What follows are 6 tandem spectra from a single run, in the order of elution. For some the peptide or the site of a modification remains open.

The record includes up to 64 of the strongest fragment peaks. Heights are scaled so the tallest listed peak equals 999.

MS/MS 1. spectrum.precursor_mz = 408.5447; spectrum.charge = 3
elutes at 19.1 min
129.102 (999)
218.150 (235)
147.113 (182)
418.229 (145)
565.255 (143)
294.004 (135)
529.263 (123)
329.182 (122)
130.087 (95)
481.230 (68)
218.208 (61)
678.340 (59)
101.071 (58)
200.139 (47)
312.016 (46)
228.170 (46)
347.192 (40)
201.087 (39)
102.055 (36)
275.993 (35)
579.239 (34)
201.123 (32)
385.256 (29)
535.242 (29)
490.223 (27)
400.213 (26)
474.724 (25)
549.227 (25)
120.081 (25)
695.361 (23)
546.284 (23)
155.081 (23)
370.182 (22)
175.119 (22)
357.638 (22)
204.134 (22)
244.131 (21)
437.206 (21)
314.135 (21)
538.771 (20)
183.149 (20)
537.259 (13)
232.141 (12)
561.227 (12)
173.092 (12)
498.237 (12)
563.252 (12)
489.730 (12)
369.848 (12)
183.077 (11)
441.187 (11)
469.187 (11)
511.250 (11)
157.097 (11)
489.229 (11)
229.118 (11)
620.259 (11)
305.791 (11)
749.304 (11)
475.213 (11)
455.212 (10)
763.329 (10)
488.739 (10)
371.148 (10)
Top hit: VKSPELQAEAK, carrying an aluminium ion in place of three protons (+23.958 Da) at an undetermined site, fairly high
Neutral mass: 1222.612 Da
Marked peaks: 147.113 is y1, 218.150 is y2, 347.192 is y3, 418.229 is y4, 546.284 is y5, 455.212 is y8^2+, 228.170 is b2, 565.255 is b5, 678.340 is b6, 129.102 is y1-H2O, 130.087 is y1-NH3, 200.139 is y2-H2O, 201.123 is y2-NH3, 329.182 is y3-H2O, 529.263 is y5-NH3, 489.730 is y9-H2O^2+, 490.223 is y9-NH3^2+, 537.259 is a5, 101.071 is imm. Q, 102.055 is imm. E

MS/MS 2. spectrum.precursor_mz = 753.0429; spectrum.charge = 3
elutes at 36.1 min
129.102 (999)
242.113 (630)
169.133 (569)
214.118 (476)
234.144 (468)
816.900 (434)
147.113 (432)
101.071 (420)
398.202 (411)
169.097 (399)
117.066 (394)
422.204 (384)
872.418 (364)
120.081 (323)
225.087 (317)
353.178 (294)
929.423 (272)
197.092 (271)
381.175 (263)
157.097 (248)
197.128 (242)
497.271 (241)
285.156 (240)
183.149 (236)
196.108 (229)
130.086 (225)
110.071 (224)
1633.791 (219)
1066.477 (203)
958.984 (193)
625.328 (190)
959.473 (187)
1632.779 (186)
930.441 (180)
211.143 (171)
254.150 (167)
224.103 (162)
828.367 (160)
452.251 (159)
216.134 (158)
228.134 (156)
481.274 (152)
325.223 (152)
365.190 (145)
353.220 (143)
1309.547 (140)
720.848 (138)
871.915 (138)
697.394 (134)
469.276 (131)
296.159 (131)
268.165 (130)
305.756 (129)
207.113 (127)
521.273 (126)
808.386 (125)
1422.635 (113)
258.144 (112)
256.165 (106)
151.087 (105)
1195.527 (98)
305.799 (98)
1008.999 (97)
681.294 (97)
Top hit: [+57.0215]-SPVGVQPILNEHTFC[+57.0215]VGMSK, medium
Neutral mass: 2256.107 Da
Marked peaks: 147.113 is y1, 234.144 is y2, 365.190 is y3, 422.204 is y4, 521.273 is y5, 681.294 is y6, 828.367 is y7, 929.423 is y8, 1066.477 is y9, 1195.527 is y10, 1309.547 is y11, 1422.635 is y12, 1632.779 is y14, 816.900 is y14^2+, 958.984 is y17^2+, 242.113 is b2, 398.202 is b4, 497.271 is b5, 625.328 is b6, 129.102 is y1-H2O, 130.086 is y1-NH3, 216.134 is y2-H2O, 808.386 is y14-NH3^2+, 871.915 is y15-H2O^2+, 872.418 is y15-NH3^2+, 224.103 is b2-H2O, 117.066 is a1, 214.118 is a2, 469.276 is a5, 157.097 is int VG, 169.133 is int PV-CO, 183.149 is int PI-CO, 197.128 is int PV, 211.143 is int PI, 228.134 is int VQ, 254.150 is int PVG, 256.165 is int VGV, 285.156 is int GVQ, 481.274 is int PVGVQ, 101.071 is imm. Q, 110.071 is imm. H, 120.081 is imm. F, 1633.791 is y14 M+1

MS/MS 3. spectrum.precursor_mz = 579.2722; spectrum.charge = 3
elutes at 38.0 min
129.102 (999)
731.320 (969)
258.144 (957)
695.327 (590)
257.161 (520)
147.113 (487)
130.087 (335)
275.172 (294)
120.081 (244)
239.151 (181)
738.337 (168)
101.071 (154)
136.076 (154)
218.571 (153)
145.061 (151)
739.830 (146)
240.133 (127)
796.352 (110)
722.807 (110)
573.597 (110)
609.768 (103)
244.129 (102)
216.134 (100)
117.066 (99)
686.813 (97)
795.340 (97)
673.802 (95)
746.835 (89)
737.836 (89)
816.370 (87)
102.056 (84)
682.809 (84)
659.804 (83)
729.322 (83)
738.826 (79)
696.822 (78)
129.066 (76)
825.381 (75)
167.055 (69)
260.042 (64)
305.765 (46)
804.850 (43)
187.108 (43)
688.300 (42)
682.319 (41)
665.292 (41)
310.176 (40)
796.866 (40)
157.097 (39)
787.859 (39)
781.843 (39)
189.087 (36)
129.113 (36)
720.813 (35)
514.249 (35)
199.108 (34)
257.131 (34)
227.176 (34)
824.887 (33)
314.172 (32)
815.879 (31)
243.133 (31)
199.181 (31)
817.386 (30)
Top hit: no confident match
Neutral mass: 1734.795 Da

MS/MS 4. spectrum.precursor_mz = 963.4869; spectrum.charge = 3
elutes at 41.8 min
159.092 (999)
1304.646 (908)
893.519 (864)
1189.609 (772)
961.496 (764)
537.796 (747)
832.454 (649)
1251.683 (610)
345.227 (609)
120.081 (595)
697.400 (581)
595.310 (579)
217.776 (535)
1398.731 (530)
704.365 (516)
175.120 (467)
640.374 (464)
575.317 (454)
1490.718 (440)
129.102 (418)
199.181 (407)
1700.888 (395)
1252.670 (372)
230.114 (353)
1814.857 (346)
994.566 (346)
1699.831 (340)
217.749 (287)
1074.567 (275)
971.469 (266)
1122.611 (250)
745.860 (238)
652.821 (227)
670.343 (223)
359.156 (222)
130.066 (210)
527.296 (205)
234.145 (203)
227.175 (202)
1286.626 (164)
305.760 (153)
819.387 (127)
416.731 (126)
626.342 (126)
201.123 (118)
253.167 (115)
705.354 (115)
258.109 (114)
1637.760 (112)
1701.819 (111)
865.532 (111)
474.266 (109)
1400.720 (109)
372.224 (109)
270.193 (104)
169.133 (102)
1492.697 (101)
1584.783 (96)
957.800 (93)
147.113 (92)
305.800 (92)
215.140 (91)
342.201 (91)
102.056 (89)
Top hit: LREQLGPVTQEFWDN[+0.9840]LEKETEGLR, high
Calculated mass: 2887.4352 Da | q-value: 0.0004 | Neutral mass: 2887.439 Da
Marked peaks: 175.120 is y1, 345.227 is y3, 474.266 is y4, 575.317 is y5, 704.365 is y6, 832.454 is y7, 416.731 is y7^2+, 961.496 is y8, 1074.567 is y9, 537.796 is y9^2+, 1189.609 is y10, 595.310 is y10^2+, 1304.646 is y11, 652.821 is y11^2+, 1490.718 is y12, 745.860 is y12^2+, 1637.760 is y13, 819.387 is y13^2+, 270.193 is b2, 527.296 is b4, 640.374 is b5, 697.400 is b6, 893.519 is b8, 994.566 is b9, 1122.611 is b10, 1251.683 is b11, 626.342 is b11^2+, 1398.731 is b12, 1699.831 is b14, 1814.857 is b15, 1286.626 is y11-H2O, 253.167 is b2-NH3, 865.532 is a8, 957.800 is parent-NH3^3+, 201.123 is int VT, 230.114 is int TQ, 258.109 is int EQ, 359.156 is int TQE, 102.056 is imm. E, 120.081 is imm. F, 159.092 is imm. W

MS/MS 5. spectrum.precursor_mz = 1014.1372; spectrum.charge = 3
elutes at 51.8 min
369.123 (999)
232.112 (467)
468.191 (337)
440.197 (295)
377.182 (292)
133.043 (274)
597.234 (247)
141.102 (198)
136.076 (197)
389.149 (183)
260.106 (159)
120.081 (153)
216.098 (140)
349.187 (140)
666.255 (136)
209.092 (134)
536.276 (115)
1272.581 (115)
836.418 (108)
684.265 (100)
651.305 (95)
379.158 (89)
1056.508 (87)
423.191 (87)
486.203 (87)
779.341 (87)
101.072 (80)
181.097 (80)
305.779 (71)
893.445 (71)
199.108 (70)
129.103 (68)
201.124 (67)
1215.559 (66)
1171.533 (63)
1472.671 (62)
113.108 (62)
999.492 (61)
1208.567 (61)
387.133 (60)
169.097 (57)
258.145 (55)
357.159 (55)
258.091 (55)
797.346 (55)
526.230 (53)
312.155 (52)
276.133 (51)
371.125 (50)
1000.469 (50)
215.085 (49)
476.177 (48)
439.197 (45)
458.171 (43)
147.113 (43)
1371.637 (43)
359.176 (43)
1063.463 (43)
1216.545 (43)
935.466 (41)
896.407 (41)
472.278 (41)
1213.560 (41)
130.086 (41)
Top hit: no peptide assigned
Neutral mass: 3039.390 Da

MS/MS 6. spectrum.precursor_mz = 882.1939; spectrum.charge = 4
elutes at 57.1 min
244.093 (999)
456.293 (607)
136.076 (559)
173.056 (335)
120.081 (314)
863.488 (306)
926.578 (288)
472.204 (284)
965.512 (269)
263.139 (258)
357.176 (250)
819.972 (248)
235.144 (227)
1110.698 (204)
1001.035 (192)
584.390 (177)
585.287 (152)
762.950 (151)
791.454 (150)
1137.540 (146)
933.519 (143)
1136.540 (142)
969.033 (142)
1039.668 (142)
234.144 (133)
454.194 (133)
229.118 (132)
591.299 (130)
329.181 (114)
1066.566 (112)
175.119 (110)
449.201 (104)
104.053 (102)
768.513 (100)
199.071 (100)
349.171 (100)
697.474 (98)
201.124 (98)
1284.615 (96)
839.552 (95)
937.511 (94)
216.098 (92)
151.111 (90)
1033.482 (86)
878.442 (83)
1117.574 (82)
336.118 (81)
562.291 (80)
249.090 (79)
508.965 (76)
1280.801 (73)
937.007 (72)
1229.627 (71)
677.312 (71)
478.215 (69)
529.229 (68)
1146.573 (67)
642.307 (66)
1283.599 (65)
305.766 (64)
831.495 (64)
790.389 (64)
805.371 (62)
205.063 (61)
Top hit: DGAIDLGYDLLMTMAGM[+31.9898]SGGPM[+15.9949]GLAISAALKPALR, low; alternatively DGAIDLGYDLLM[+15.9949]TMAGMSGGPM[+31.9898]GLAISAALKPALR, very low; alternatively DGAIDLGYDLLM[+15.9949]TMAGM[+31.9898]SGGPMGLAISAALKPALR, very low
Neutral mass: 3524.746 Da
Marked peaks (top candidate): 175.119 is y1, 456.293 is y4, 584.390 is y5, 697.474 is y6, 768.513 is y7, 839.552 is y8, 926.578 is y9, 1039.668 is y10, 1110.698 is y11, 1280.801 is y13, 762.950 is y15^2+, 508.965 is y15^3+, 791.454 is y16^2+, 819.972 is y17^2+, 863.488 is y18^2+, 173.056 is b2, 244.093 is b3, 357.176 is b4, 472.204 is b5, 585.287 is b6, 642.307 is b7, 805.371 is b8, 1033.482 is b10, 1146.573 is b11, 454.194 is b5-H2O, 216.098 is a3, 329.181 is a4, 201.124 is int IS, 205.063 is int M[+15.9949]G, 229.118 is int ID, 336.118 is int GYD, 449.201 is int DLGY, 104.053 is imm. M, 136.076 is imm. Y

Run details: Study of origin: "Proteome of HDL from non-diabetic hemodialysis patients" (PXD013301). Sample: Homo sapiens. The study characterises the protein composition of HDL particles isolated from plasma of non-diabetic hemodialysis patients and compares it with HDL from healthy potential kidney donors. Label-free quantification identifies HDL proteins that are more or less abundant in hemodialysis patients. Conditions of this sample: material: HDL from plasma; clinical group: hemodialysis, non-diabetic. Proteins were digested with trypsin. Instrument used: Q Exactive.